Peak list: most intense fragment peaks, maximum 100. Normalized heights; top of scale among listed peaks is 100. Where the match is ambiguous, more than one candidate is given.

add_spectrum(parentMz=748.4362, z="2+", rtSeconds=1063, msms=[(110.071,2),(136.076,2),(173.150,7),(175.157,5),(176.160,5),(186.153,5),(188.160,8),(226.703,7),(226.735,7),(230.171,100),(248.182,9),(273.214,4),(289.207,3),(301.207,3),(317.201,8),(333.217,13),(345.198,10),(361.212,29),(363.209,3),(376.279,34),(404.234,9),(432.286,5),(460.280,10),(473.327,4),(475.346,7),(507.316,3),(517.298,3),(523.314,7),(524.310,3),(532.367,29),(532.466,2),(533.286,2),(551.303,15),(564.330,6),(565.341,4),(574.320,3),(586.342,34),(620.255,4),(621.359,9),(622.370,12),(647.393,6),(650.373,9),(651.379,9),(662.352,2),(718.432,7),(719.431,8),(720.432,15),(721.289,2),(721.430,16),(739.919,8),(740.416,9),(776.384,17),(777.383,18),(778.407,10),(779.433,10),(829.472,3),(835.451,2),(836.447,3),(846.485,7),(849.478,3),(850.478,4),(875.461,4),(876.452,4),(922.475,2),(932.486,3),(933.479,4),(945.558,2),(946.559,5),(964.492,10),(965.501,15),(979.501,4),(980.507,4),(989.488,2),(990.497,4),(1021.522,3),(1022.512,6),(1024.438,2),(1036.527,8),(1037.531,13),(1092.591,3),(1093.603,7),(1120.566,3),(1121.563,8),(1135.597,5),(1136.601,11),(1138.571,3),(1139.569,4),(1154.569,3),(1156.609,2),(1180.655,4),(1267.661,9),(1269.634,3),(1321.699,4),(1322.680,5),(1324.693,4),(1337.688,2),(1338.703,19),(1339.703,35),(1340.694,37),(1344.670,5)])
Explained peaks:
m/z 376.279: y1 +K(+229.16)
m/z 475.346: y2 +V
m/z 532.367: y3 +G
m/z 647.393: y4 +D
m/z 718.432: y5 +A
m/z 846.485: y6 +Q
m/z 945.558: y7 +V
m/z 317.201: b1 +(+229.16)-S
m/z 404.234: b2 +S
m/z 551.303: b3 +F
m/z 650.373: b4 +V
m/z 849.478: b6 +QA
m/z 964.492: b7 +D
m/z 1021.522: b8 +G
m/z 1120.566: b9 +V
m/z 829.472: y6-NH3
m/z 533.286: b3-H2O
m/z 289.207: a1
m/z 523.314: a3
m/z 622.370: a4
m/z 1092.591: a9
m/z 739.919: parent-NH3^2
m/z 230.171: whole tag
m/z 524.310: a3 M+1
m/z 740.416: parent-NH3^2 M+1
Match: (+229.16)-SSFVQADGVK(+229.16) (0.99)
Theoretical neutral mass: 1494.8448 Da | Matched intensity: 34% | Bonds covered: 9 of 9 | Precursor neutral mass: 1494.858 Da | Order taken from the database: none
Apparently also in the isolation window: (+229.16)-MVGGSDVGGMK(+229.16) [z=2] - b2 460.280, y2 507.316, b3 517.298, y3 564.330, b4 574.320, y4 621.359, y5 720.432, b6 776.384, y6 835.451, b7 875.461, y7 922.475, y8 979.501, b9 989.488, y9 1036.527, y10 1135.597

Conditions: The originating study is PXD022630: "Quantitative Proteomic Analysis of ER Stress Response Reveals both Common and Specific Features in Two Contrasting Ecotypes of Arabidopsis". The sample is from Arabidopsis thaliana. Sample details: material: whole seedlings. For digestion, trypsin was used. The spectra come from Q Exactive, and fragmentation was by HCD.